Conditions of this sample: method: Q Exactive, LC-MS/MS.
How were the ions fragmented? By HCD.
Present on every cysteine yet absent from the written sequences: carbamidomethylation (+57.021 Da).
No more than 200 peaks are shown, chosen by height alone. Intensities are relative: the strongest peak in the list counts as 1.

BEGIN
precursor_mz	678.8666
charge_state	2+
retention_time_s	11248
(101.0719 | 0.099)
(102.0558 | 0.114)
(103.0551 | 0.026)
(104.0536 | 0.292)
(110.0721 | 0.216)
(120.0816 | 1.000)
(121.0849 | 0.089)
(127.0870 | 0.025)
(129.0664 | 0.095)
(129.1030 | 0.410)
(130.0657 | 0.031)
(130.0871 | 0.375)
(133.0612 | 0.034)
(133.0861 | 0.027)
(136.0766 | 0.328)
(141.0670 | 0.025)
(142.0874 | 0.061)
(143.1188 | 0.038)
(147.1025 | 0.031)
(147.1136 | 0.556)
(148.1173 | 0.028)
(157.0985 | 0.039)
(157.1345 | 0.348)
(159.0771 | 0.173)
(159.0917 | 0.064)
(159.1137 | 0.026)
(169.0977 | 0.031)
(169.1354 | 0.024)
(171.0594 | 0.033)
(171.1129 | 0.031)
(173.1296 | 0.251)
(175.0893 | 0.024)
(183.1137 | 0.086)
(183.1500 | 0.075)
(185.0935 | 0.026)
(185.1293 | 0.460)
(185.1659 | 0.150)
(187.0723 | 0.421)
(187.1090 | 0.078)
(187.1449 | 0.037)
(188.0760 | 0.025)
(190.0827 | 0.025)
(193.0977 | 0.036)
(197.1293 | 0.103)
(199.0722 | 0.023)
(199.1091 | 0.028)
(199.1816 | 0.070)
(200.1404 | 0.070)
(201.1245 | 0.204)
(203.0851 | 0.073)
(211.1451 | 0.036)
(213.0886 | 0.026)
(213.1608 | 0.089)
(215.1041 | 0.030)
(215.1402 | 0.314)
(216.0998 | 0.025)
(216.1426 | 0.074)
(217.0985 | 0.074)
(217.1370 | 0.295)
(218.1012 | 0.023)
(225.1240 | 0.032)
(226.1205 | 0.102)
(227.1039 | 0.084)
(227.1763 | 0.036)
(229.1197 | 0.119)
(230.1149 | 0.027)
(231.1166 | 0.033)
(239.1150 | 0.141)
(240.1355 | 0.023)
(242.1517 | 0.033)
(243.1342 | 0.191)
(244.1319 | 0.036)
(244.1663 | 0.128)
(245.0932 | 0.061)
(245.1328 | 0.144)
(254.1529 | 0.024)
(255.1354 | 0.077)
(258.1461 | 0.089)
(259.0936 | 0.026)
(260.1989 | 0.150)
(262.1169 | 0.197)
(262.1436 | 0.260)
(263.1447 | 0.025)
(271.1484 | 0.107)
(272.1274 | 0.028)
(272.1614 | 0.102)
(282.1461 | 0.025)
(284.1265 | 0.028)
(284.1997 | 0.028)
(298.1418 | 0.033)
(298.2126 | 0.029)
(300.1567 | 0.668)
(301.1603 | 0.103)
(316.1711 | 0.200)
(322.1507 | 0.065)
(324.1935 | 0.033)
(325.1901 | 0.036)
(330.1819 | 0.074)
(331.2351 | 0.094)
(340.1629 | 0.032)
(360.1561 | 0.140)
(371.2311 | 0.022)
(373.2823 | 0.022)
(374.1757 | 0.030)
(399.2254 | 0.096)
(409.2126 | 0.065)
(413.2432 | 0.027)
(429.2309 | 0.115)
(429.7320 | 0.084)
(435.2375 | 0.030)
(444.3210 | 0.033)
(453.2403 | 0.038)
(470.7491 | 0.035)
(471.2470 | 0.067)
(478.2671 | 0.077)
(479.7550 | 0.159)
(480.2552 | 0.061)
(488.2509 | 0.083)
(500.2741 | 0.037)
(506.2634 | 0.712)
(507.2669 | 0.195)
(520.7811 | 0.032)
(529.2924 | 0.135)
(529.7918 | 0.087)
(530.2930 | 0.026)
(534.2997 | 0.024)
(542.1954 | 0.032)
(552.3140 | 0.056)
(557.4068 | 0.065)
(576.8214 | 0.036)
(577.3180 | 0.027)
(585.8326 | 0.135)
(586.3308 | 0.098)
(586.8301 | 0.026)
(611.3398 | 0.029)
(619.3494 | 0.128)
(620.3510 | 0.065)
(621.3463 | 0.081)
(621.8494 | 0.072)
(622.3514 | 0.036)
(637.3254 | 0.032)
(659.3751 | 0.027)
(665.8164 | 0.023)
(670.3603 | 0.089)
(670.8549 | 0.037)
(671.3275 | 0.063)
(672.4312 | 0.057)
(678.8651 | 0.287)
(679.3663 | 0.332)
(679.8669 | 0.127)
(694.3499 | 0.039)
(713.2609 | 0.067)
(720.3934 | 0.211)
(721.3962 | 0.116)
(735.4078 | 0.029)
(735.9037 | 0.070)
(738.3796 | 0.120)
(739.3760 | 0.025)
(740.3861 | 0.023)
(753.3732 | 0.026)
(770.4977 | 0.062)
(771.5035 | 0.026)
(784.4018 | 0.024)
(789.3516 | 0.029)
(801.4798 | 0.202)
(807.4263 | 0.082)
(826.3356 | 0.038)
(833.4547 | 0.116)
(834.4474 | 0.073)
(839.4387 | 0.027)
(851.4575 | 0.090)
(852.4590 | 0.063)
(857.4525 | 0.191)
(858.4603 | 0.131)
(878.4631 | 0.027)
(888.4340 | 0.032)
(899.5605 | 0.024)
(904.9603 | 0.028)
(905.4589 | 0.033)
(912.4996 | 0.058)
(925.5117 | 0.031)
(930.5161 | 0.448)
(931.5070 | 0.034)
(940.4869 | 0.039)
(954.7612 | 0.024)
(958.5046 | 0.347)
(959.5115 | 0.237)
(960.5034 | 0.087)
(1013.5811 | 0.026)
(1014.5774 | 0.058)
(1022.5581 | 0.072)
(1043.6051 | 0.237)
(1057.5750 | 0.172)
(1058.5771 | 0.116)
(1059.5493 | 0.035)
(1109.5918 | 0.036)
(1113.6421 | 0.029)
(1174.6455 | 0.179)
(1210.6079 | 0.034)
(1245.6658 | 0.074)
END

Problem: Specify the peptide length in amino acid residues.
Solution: 12 residues in total.

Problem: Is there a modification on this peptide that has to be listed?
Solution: No reportable modification.

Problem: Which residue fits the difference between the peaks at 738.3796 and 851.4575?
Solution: Gap of 113.0779 observed, consistent with residue mass 113.0841 for leucine or isoleucine (L/I).

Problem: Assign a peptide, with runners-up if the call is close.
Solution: DALVTHTLPFDK 99%

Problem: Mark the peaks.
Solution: immonium F 120.0816, y4 506.2634, b3 300.1567, y1 147.1136, int. AL 185.1293, b9-H2O 930.5161, b2 187.0723, y1-H2O 129.1030, y1-NH3 130.0871, int. AL-CO 157.1345, y8 958.5046, precursor²⁺ iso1 679.3663, int. TL 215.1402, precursor²⁺ 678.8651, y2 262.1436, int. VT-CO 173.1296, y8 iso1 959.5115, immonium H 110.0721, y6 720.3934, int. VT 201.1245, y4 iso1 507.2669, y7 857.4525, a2 159.0771, y9 1057.5750, y8²⁺ 479.7550, int. LV-CO 185.1659, int. TH 239.1150, int. PFD 360.1561, y9²⁺ 529.2924, y10²⁺ 585.8326, y7 iso1 858.4603, y5 619.3494, precursor²⁺ iso2 679.8669, b7 738.3796, b8-H2O 833.4547, y9 iso1 1058.5771, y6 iso1 721.3962, y7²⁺ 429.2309, int. TL-H2O 197.1293, b3 iso1 301.1603, a3 272.1614, y10²⁺ iso1 586.3308, b4 399.2254, b8 851.4575, int. LV 213.1608, immonium F iso1 121.0849, y9²⁺ iso1 529.7918, int. VT-H2O 183.1137, y7²⁺ iso1 429.7320, y4-H2O 488.2509, y11²⁺ 621.3463, int. LP-CO 183.1500, int. TL iso1 216.1426, y11²⁺ iso1 621.8494, y8-NH3²⁺ 471.2470, y3 409.2126, int. THT-H2O 322.1507, y5 iso1 620.3510, b8 iso1 852.4590, y8²⁺ iso1 480.2552, y8-H2O 940.4869, b5 500.2741, int. TL-CO 187.1449, y10-H2O²⁺ 576.8214, int. LP 211.1451, y11²⁺ iso2 622.3514, y2-H2O 244.1319, y8-H2O²⁺ 470.7491, b11 1210.6079, y9-NH3²⁺ 520.7811, int. THT 340.1629, int. ALV 284.1997, y1 iso1 148.1173, y7-H2O 839.4387, y10-H2O²⁺ iso1 577.3180, y10²⁺ iso2 586.8301, y9²⁺ iso2 530.2930, b2 iso1 188.0760, y2 iso1 263.1447, b3-H2O 282.1461, a4 371.2311

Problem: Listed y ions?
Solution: y1, y2, y3, y4, y5, y6, y7, y8, y9, y10 and y11.

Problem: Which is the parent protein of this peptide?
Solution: All-trans-retinol dehydrogenase [NAD(+)] ADH4 (ADH4, P08319), residues 349 to 360.

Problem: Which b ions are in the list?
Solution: b2, b3, b4, b5, b7, b8 and b11.

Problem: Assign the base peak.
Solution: The signal at m/z 120.0816 is annotated immonium F: the immonium ion of phenylalanine.